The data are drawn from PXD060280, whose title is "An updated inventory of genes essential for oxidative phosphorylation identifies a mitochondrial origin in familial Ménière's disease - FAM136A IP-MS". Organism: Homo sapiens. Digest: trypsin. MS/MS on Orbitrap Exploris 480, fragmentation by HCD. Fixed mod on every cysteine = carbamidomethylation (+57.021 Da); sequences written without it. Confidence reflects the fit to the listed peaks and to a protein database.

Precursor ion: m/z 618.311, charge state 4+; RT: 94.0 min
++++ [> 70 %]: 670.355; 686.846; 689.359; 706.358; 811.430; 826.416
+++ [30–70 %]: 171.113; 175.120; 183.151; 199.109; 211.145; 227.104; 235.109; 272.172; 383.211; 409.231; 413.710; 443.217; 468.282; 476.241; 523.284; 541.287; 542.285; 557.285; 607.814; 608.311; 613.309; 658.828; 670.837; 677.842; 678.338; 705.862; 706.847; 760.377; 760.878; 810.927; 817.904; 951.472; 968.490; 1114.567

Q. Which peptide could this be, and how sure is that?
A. PEKLPEAADFGTTSSLHFVHMR (prob. 0.99)

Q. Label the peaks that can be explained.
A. 175.120 = y1, 183.151 = int LP-CO, 199.109 = a2, 211.145 = int LP, 227.104 = b2, 383.211 = b7++, 413.710 = y6++, 443.217 = y3, 468.282 = b4, 476.241 = b9++, 542.285 = y4, 557.285 = y9++, 607.814 = y10++, 608.311 = y10++ M+1, 677.842 = y12-H2O++, 678.338 = y12-NH3++, 686.846 = y12++, 689.359 = y5, 760.377 = y13++, 760.878 = y13++ M+1, 817.904 = y14++, 826.416 = y6, 951.472 = b9

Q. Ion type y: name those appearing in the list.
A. y1, y3, y4, y5, y6, y9, y10, y12, y13 and y14.

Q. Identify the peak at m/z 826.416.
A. m/z 826.416 = y6; the last 6 residues (HFVHMR), charge 1+.